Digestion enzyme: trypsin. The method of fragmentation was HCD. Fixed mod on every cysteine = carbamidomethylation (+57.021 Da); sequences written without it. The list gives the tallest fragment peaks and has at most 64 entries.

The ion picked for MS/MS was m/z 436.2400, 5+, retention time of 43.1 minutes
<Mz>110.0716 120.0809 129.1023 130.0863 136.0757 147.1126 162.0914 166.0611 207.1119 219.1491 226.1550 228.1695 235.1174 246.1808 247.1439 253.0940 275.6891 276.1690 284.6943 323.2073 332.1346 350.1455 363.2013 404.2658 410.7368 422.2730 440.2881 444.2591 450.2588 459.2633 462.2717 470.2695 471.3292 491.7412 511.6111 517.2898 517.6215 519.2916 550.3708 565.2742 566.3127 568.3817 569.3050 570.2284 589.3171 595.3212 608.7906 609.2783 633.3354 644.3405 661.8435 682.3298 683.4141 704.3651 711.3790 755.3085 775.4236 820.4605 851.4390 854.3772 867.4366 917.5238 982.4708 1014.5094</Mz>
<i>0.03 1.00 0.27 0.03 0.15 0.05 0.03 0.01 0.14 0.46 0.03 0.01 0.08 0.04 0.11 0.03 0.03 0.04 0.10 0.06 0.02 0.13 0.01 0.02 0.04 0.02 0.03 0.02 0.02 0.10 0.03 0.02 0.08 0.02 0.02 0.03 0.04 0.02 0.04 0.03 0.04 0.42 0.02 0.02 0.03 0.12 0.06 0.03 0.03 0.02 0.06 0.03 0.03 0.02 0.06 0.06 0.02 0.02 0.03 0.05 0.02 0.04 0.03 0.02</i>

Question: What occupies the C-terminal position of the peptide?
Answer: Lysine, K.

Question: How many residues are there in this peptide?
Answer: A total of 19 residues.

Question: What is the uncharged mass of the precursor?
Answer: (m/z − 1.00728) × 5 = 2176.164 Da.

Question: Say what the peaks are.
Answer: 147.1126 -> y1, 246.1808 -> y2, 471.3292 -> y4, 568.3817 -> y5, 284.6943 -> y5^2+, 683.4141 -> y6, 820.4605 -> y7, 410.7368 -> y7^2+, 917.5238 -> y8, 459.2633 -> y8^2+, 569.3050 -> y10^2+, 633.3354 -> y11^2+, 661.8435 -> y12^2+, 711.3790 -> y13^2+, 775.4236 -> y14^2+, 517.2898 -> y14^3+, 566.3127 -> y15^3+, 595.3212 -> y16^3+, 644.3405 -> y17^3+, 247.1439 -> b2, 129.1023 -> y1-H2O, 130.0863 -> y1-NH3, 228.1695 -> y2-H2O, 450.2588 -> y8-H2O^2+, 219.1491 -> a2, 226.1550 -> internal PK, 235.1174 -> internal PH, 253.0940 -> internal HD, 276.1690 -> internal FK, 323.2073 -> internal PPK, 350.1455 -> internal PHD, 363.2013 -> internal SFK, 422.2730 -> internal PPKV, 462.2717 -> internal SFKV, 110.0716 -> imm H, 120.0809 -> imm F, 136.0757 -> imm Y, 517.6215 -> y14^3+ iso1

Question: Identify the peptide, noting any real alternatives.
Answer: {"FVFSFKVGQGYPHDPPKVK": 0.90}

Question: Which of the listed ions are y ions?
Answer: y1, y2, y4, y5, y6, y7, y8, y10, y11, y12, y13, y14, y15, y16 and y17.

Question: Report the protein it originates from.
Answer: NEDD8-conjugating enzyme Ubc12 (UBE2M, P61081), residues 76 to 94.